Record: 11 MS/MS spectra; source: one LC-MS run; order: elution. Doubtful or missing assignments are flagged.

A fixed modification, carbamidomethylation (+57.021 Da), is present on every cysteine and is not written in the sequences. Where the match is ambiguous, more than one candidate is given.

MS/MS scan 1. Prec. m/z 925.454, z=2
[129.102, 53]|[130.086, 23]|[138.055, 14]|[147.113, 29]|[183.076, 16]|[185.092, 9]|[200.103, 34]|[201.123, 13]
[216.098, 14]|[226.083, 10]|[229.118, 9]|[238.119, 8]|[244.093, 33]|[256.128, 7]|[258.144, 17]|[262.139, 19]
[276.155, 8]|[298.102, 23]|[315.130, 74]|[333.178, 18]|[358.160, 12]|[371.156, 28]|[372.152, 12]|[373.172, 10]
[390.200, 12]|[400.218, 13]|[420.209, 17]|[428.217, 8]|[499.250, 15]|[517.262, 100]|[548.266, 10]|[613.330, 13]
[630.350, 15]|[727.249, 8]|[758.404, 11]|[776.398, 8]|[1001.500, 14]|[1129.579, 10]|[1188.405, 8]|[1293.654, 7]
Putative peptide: AQDIEYKNEGALPSADK at M+1, probability 99%
Annotation: 147.113 y1+, 262.139 y2+, 333.178 y3+, 420.209 y4+, 517.262 y5+, 630.350 y6+, 758.404 y8+, 1129.579 y11+, 200.103 b2+, 315.130 b3+, 428.217 b4+, 129.102 y1-H2O+, 130.086 y1-NH3+, 499.250 y5-H2O+, 183.076 b2-NH3+, 298.102 b3-NH3+, 400.218 a4+, 185.092 internal-PS, 201.123 internal-DI-CO, 216.098 internal-QD-CO, 229.118 internal-DI, 238.119 internal-PSA-H2O, 244.093 internal-QD, 256.128 internal-PSA, 358.160 internal-DIE, 371.156 internal-PSAD, 372.152 internal-NEGA

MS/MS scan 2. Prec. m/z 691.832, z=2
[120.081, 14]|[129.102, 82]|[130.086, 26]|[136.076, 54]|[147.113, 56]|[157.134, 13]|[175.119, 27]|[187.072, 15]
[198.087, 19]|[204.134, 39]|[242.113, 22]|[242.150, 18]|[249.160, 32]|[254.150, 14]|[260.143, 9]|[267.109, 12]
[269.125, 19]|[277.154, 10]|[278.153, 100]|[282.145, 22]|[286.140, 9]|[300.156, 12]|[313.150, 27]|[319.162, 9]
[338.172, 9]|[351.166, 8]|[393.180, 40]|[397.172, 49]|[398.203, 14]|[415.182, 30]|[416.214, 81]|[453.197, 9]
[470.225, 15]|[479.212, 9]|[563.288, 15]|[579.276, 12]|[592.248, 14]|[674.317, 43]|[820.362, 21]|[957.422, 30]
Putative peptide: [Delta:H(2)C(2)]-TNALHEVGMNDR, probability 85%
Annotation: 175.119 y1+, 592.248 y5+, 820.362 y7+, 957.422 y8+, 479.212 y8++, 242.113 b2+, 313.150 b3+, 563.288 b5+, 674.317 b6-H2O+

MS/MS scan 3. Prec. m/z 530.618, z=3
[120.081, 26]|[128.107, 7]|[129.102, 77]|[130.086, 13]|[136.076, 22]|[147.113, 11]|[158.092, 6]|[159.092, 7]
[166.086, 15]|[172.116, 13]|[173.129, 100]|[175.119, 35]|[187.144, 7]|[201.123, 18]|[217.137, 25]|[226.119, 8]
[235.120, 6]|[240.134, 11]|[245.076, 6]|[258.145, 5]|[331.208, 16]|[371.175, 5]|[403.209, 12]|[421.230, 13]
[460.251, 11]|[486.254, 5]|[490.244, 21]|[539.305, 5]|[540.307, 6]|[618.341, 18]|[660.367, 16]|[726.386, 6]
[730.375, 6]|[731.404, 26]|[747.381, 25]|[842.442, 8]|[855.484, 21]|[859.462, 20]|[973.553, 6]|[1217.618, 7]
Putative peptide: MLKEDLIEKSPMR, probability 90%
Annotation: 175.119 y1+, 403.209 y3+, 490.244 y4+, 618.341 y5+, 747.381 y6+, 973.553 y8+, 1217.618 y10+, 730.375 b6+, 158.092 y1-NH3+, 217.137 a2+, 486.254 internal-LKED

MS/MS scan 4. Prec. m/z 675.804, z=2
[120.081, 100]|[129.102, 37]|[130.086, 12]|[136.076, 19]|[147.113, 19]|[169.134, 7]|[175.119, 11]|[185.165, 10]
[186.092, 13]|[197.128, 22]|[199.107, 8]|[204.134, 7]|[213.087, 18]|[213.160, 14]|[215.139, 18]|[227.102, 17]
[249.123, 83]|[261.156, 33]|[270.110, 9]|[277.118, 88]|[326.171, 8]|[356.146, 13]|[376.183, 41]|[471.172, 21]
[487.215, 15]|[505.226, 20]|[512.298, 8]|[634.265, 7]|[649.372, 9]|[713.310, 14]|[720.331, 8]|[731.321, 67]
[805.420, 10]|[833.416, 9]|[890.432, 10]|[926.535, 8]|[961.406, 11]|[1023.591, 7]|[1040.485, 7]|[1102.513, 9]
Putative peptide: FEITEPEEN[Deamidated]GGK, probability 99%
Annotation: 147.113 y1+, 204.134 y2+, 261.156 y3+, 376.183 y4+, 505.226 y5+, 634.265 y6+, 731.321 y7+, 961.406 y9+, 277.118 b2+, 129.102 y1-H2O+, 130.086 y1-NH3+, 487.215 y5-H2O+, 713.310 y7-H2O+, 249.123 a2+, 197.128 internal-IT-H2O, 199.107 internal-EP-CO, 215.139 internal-IT, 227.102 internal-EP, 356.146 internal-EPE, 471.172 internal-PEEN[Deamidated], 120.081 imm F

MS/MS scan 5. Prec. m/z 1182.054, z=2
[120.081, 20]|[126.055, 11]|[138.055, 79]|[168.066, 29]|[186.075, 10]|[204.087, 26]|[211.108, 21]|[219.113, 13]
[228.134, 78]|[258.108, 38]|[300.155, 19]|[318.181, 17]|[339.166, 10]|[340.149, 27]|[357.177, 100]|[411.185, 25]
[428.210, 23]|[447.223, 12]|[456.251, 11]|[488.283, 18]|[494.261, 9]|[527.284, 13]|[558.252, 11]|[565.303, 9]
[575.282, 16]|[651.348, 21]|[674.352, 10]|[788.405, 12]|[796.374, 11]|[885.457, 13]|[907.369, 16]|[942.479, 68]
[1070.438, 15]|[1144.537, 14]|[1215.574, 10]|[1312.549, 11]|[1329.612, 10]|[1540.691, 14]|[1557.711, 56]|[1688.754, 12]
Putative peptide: VQEVAFMPMNASDGPHYGANVK at M+1, probability 99%
Annotation: 488.283 y5+, 651.348 y6+, 788.405 y7+, 885.457 y8+, 942.479 y9+, 1144.537 y11+, 1215.574 y12+, 1329.612 y13+, 1557.711 y15+, 1688.754 y16+, 228.134 b2+, 357.177 b3+, 527.284 b5+, 674.352 b6+, 1540.691 y15-NH3+, 211.108 b2-NH3+, 339.166 b3-H2O+, 340.149 b3-NH3+, 219.113 internal-AF, 258.108 internal-QE, 300.155 internal-EVA, 318.181 internal-VAF, 447.223 internal-EVAF, 120.081 imm F

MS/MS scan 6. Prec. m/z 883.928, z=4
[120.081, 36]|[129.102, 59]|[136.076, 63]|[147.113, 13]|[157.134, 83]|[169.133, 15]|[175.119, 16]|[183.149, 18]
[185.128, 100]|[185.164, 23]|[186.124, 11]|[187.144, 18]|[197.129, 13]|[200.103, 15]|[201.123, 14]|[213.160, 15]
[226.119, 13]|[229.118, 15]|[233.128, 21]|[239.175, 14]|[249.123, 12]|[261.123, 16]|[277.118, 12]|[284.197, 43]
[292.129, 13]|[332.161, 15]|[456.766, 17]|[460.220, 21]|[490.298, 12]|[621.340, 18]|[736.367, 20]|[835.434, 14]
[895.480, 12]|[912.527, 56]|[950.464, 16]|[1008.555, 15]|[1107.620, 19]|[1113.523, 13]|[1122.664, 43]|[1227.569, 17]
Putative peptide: ALVLDSDGKPVPYAQVEFENMNYDVDMTNKK at M+2, probability 90%
Annotation: 147.113 y1+, 490.298 y4+, 621.340 y5+, 736.367 y6+, 835.434 y7+, 950.464 y8+, 1113.523 y9+, 1227.569 y10+, 185.128 b2+, 284.197 b3+, 129.102 y1-H2O+, 157.134 a2+, 169.133 internal-PV-CO, 185.164 internal-LV-CO, 186.124 internal-GK, 197.129 internal-PV, 200.103 internal-AQ, 201.123 internal-LD-CO, 213.160 internal-LV, 229.118 internal-LD, 233.128 internal-PY-CO, 249.123 internal-EF-CO, 261.123 internal-PY, 277.118 internal-EF, 332.161 internal-PYA, 460.220 internal-PYAQ, 120.081 imm F, 136.076 imm Y

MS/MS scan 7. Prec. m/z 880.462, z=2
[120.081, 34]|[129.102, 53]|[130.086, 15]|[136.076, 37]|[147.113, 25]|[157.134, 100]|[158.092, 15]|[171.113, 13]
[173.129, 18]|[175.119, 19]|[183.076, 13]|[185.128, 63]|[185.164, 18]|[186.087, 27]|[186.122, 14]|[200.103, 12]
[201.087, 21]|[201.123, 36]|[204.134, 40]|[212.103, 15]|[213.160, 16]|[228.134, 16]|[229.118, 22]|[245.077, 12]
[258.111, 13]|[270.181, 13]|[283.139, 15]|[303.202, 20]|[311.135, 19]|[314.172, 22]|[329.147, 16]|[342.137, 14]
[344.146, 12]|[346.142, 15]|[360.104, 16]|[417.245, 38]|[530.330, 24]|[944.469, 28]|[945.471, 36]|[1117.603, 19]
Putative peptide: AIEAGAEEIDMVINVGK at M+1, probability 90%
Annotation: 147.113 y1+, 204.134 y2+, 303.202 y3+, 417.245 y4+, 530.330 y5+, 1117.603 y10+, 185.128 b2+, 314.172 b3+, 129.102 y1-H2O+, 130.086 y1-NH3+, 186.122 y2-H2O+, 157.134 a2+, 200.103 internal-AGA, 258.111 internal-EAG, 329.147 internal-EAGA, 346.142 internal-DMV

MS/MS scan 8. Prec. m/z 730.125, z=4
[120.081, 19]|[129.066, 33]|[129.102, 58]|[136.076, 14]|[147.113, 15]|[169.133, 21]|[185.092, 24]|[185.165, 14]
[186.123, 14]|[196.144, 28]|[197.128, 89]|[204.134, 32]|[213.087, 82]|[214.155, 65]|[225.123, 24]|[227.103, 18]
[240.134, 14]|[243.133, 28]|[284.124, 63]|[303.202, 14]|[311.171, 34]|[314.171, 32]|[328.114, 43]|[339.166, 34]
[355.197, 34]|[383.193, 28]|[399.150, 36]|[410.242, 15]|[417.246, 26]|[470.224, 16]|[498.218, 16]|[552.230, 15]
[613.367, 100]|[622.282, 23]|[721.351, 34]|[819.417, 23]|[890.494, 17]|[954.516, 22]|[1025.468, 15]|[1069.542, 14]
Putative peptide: QIDPDAVIEAINPEKDVDGFHPVNVGK at M+1, probability 90%
Annotation: 147.113 y1+, 204.134 y2+, 303.202 y3+, 417.246 y4+, 613.367 y6+, 954.516 y9+, 1069.542 y10+, 819.417 y15++, 129.102 y1-H2O+, 186.123 y2-H2O+, 225.123 b2-NH3+, 339.166 b3-H2O+, 552.230 b5-NH3+, 622.282 b6-H2O+, 721.351 b7-H2O+, 214.155 a2+, 284.124 internal-PDA, 311.171 internal-PVN, 314.171 internal-IEA, 328.114 internal-DPD, 355.197 internal-PEK, 383.193 internal-PDAV, 399.150 internal-DPDA, 410.242 internal-PVNV, 470.224 internal-PEKD, 120.081 imm F

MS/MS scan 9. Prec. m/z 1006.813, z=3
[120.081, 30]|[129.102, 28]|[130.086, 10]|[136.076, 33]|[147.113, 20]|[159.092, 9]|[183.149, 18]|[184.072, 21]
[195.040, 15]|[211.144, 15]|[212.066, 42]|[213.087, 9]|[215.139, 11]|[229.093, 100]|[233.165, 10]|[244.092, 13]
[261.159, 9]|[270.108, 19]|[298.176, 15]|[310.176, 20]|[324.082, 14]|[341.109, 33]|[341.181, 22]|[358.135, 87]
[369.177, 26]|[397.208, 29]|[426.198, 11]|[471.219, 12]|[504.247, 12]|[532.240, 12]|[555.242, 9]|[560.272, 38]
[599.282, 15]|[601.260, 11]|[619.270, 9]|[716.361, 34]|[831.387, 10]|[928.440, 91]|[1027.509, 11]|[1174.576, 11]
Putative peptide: NNELTPLSWDGKDDSGIFVPDGVYSYK at M+2, probability 90%
Annotation: 147.113 y1+, 310.176 y2+, 397.208 y3+, 560.272 y4+, 716.361 y6+, 831.387 y7+, 928.440 y8+, 1027.509 y9+, 1174.576 y10+, 229.093 b2+, 358.135 b3+, 471.219 b4+, 129.102 y1-H2O+, 130.086 y1-NH3+, 212.066 b2-NH3+, 341.109 b3-NH3+, 555.242 b5-NH3+, 183.149 internal-PL-CO, 211.144 internal-PL, 213.087 internal-PD, 215.139 internal-LT, 233.165 internal-IF-CO, 244.092 internal-NE, 261.159 internal-IF, 270.108 internal-PDG, 298.176 internal-PLS, 369.177 internal-VPDG, 532.240 internal-PDGVY, 599.282 internal-PLSWD, 619.270 internal-PDGVYS, 120.081 imm F, 136.076 imm Y, 159.092 imm W

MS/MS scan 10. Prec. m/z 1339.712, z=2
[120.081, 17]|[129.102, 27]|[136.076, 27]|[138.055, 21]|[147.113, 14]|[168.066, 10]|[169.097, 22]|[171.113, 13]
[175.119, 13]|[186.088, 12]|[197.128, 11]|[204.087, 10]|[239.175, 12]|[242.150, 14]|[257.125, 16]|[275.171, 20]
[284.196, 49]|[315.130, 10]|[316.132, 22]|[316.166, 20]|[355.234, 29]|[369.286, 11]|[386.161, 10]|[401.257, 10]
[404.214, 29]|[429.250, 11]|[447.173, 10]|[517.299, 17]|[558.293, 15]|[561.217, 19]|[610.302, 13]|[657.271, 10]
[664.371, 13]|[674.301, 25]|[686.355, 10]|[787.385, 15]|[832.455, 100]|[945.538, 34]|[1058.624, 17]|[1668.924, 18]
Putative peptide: IGLIAGQEYPAMM[Oxidation]NIILPAFIEGAK at M+2, probability 45%; alternatively IGLIAGQEYPAM[Oxidation]MNIILPAFIEGAK at M+2, probability 40%
Annotation (best match): 147.113 y1+, 275.171 y3+, 404.214 y4+, 517.299 y5+, 664.371 y6+, 832.455 y8+, 945.538 y9+, 1058.624 y10+, 171.113 b2+, 284.196 b3+, 129.102 y1-H2O+, 169.097 internal-PA, 186.088 internal-GQ, 242.150 internal-IAG, 257.125 internal-AGQ, 315.130 internal-GQE, 316.166 internal-PAF, 355.234 internal-GLIA, 429.250 internal-LPAF, 447.173 internal-PAMM[Oxidation], 558.293 internal-PAFIE, 561.217 internal-PAMM[Oxidation]N, 674.301 internal-PAMM[Oxidation]NI, 120.081 imm F, 136.076 imm Y

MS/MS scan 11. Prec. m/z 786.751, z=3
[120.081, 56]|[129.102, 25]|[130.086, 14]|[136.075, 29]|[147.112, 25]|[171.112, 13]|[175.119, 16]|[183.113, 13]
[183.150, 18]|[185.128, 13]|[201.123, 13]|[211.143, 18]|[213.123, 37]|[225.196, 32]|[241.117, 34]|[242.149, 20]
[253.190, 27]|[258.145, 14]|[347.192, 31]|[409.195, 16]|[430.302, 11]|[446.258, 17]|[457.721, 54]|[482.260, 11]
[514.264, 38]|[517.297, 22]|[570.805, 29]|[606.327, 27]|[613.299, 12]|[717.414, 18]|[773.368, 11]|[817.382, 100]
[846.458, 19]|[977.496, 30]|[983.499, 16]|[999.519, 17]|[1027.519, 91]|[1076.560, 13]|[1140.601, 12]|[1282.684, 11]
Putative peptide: [Delta:H(2)C(2)]-TAREEGFPLIAAVMESIAVAEK, probability 80%
Annotation: 147.112 y1+, 347.192 y3+, 446.258 y4+, 517.297 y5+, 717.414 y7+, 846.458 y8+, 977.496 y9+, 1076.560 y10+, 613.299 b5+, 817.382 b7+, 409.195 b7++, 457.721 b8++, 1027.519 b9+, 514.264 b9++, 1140.601 b10+, 570.805 b10++, 606.327 b11++, 1282.684 b12+, 129.102 y1-H2O+, 130.086 y1-NH3+, 258.145 y2-H2O+, 171.112 a2+, 999.519 a9+, 183.113 internal-SI-H2O, 183.150 internal-PL-CO, 185.128 internal-IA, 201.123 internal-SI, 211.143 internal-PL, 242.149 internal-AAV, 120.081 imm F

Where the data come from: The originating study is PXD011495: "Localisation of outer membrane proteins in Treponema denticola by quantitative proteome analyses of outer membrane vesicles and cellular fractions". The sample originates from Treponema denticola ATCC 35405. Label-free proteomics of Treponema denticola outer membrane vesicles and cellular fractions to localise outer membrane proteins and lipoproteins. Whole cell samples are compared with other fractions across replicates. The sample: strain: ATCC 35405. Cleavage enzyme: trypsin. The measurements were made on Q Exactive.